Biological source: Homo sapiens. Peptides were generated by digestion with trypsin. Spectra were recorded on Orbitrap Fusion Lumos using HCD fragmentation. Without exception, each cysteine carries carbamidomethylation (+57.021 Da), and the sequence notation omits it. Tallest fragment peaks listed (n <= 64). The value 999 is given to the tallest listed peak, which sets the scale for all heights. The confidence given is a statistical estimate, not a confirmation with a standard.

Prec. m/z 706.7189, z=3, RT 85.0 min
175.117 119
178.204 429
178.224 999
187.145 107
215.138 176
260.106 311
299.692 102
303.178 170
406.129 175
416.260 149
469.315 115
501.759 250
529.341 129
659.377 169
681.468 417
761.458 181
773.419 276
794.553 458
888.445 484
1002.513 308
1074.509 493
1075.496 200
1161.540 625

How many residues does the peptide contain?
17 residues long.

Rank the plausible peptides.
#1 LK[GG]LLVLYSGEDDELLQR [firm, 99%]

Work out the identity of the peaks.
175.117	y1
303.178	y2
416.260	y3
469.315	b3
529.341	y4
681.468	b5
773.419	y6
794.553	b6
888.445	y7
1074.509	y9
1161.540	y10

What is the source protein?
Protein unc-45 homolog A (UNC45A, Q9H3U1), residues 820 to 836.

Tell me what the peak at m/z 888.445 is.
At m/z 888.445: y7, corresponding to the last 7 residues (DDELLQR), charge 1+.